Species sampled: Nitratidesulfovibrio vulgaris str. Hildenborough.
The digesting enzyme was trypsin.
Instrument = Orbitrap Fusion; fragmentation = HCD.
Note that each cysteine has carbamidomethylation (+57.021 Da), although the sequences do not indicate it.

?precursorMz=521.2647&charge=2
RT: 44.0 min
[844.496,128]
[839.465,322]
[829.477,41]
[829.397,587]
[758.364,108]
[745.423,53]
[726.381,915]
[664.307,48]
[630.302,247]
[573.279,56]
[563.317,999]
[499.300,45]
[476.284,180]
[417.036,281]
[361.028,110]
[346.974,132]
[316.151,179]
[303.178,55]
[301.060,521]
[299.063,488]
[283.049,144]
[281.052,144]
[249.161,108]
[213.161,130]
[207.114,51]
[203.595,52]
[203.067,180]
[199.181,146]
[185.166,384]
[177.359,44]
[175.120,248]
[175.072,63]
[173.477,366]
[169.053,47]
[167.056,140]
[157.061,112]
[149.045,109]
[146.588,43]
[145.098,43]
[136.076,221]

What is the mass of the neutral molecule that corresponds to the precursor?
A neutral mass of 1040.515 Da follows from (m/z − 1.00728) × 2.

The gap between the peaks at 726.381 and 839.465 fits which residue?
The difference is 113.084, which corresponds to leucine or isoleucine (L/I), residue mass 113.084.

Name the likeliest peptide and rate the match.
SDLYSSLTR
Confidence: 99%

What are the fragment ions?
  136.076 immonium Y
  175.072 a2+
  175.120 y1+
  203.067 b2+
  316.151 b3+
  476.284 y4+
  563.317 y5+
  726.381 y6+
  839.465 y7+

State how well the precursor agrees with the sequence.
+1.0 ppm, based on a calculated m/z of 521.2642.